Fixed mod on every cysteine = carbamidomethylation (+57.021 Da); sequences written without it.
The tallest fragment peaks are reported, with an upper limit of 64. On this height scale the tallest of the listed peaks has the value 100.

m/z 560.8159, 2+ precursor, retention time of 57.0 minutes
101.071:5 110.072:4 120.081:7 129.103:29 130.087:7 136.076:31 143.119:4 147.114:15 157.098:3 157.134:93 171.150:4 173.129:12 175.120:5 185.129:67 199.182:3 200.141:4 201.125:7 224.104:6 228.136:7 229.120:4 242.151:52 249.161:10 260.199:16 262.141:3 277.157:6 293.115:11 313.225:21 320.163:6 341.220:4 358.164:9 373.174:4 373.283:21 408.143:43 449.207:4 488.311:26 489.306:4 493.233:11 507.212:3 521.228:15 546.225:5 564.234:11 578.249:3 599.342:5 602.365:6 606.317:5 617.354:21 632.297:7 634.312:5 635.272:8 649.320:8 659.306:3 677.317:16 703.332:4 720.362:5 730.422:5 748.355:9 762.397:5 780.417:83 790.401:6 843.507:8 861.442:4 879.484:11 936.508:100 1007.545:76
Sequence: IAGVYEDLLK
Probability correct: 99%
Theoretical neutral mass: 1119.6176 Da
Cleavages seen: 9 of 9
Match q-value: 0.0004
Protein's organism: Zalophus californianus
Precursor neutral mass: 1119.617 Da
Fragment assignments:
ion	m/z
y8	936.508
a2	157.134
y6	780.417
y9	1007.545
b2	185.129
b3	242.151
internal YED	408.143
imm. Y	136.076
y1-H2O	129.103
y4	488.311
y3	373.283
y5	617.354
a4	313.225
y2	260.199
y1	147.114
internal YEDL	521.228
y7	879.484
internal YE	293.115
b7	748.355
internal EDL	358.164
internal DL-CO	201.125
internal AGV	228.136
y1-NH3	130.087
internal GVY	320.163
a7	720.362
y5-H2O	599.342
b4	341.220
b8	861.442
internal GVYE	449.207
internal DL	229.120
internal VYED	507.212
internal GV	157.098

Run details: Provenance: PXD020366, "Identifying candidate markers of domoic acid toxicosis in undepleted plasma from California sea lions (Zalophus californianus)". In terms of species, the sample is from Zalophus californianus. Conditions of this sample: material: plasma, undepleted. Digestion was done with trypsin. The peptides were measured on Orbitrap Fusion Lumos.